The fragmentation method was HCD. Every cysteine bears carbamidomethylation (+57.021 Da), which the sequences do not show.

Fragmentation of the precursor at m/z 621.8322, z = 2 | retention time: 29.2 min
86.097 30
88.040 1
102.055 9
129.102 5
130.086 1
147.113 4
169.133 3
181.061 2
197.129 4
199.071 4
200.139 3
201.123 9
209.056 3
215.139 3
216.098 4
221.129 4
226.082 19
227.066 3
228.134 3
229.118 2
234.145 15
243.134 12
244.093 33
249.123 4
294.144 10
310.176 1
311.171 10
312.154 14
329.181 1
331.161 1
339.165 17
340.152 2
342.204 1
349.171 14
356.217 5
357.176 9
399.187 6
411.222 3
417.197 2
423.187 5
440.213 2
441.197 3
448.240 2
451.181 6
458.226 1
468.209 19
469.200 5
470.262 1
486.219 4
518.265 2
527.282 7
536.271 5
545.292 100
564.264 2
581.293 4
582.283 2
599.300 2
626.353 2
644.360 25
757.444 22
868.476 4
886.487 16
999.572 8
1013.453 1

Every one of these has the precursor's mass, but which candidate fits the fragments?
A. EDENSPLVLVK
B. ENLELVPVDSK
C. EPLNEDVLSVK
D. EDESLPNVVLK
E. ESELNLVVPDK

Choice B, ENLELVPVDSK.

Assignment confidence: firm
Assigned peaks:
147.113 → y1 +K
234.145 → y2 +S
349.171 → y3 +D
448.240 → y4 +V
545.292 → y5 +P
644.360 → y6 +V
757.444 → y7 +L
886.487 → y8 +E
999.572 → y9 +L
244.093 → b2 +EN
357.176 → b3 +L
486.219 → b4 +E
599.300 → b5 +L
129.102 → y1-H2O
130.086 → y1-NH3
331.161 → y3-H2O
527.282 → y5-H2O
626.353 → y6-H2O
868.476 → y8-H2O
226.082 → b2-H2O
227.066 → b2-NH3
339.165 → b3-H2O
340.152 → b3-NH3
468.209 → b4-H2O
581.293 → b5-H2O
102.055 → a1
216.098 → a2
329.181 → a3
458.226 → a4
169.133 → int. VP-CO
197.129 → int. VP
200.139 → int. NL-CO
215.139 → int. LE-CO
228.134 → int. NL
243.134 → int. LE
312.154 → int. PVD
342.204 → int. ELV
356.217 → int. LEL
399.187 → int. PVDS
411.222 → int. VPVD
470.262 → int. NLEL
86.097 → imm(L/I)
88.040 → imm(D)